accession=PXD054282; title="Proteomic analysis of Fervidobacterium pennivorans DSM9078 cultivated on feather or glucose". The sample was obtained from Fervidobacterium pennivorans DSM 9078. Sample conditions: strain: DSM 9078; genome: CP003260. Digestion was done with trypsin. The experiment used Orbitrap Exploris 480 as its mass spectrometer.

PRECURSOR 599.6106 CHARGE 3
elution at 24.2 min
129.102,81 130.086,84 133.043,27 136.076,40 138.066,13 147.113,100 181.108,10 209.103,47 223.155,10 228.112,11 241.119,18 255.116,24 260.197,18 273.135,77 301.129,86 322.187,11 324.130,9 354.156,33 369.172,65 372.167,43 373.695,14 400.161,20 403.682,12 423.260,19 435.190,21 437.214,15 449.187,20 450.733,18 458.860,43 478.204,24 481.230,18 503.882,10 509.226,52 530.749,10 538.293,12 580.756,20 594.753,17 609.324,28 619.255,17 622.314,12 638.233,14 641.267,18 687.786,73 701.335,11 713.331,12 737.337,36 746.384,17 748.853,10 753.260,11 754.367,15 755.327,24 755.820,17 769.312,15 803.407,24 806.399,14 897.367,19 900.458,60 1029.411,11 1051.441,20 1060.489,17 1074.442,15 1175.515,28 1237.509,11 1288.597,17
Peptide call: HYAHIDC(+57.02)PGHADYIK
ID confidence: firm, 99%
Mods: carbamidomethylation on C7 | Chemical formula: C80H113N23O23S | Precursor mass error: -0.0 ppm | Share of listed intensity explained: 80% | Bond coverage: 12 of 14 | From protein: Elongation factor Tu (tuf, H9UD99) | Precursor neutral mass: 1795.810 Da
Peak identities: 129.102 y1-H2O, 130.086 y1-NH3, 133.043 immonium C(cam), 136.076 immonium Y, 147.113 y1, 181.108 internal AH-CO, 209.103 internal AH, 255.116 b4++, 260.197 y2, 273.135 a2, 301.129 b2, 322.187 internal AHI, 324.130 internal HAD, 354.156 b3-H2O, 369.172 b6++, 372.167 b3, 373.695 y6++, 423.260 y3, 437.214 internal AHID, 449.187 b7++, 450.733 y8++, 478.204 internal PGHAD, 481.230 a4, 509.226 b4, 530.749 y9++, 594.753 b10++, 609.324 y5, 622.314 b5, 641.267 internal PGHADY, 687.786 b12++, 713.331 y12++, 737.337 b6, 746.384 y6, 748.853 y13++, 769.312 b13++, 803.407 y7, 897.367 b7, 900.458 y8, 1051.441 b9, 1060.489 y9, 1175.515 y10, 1288.597 y11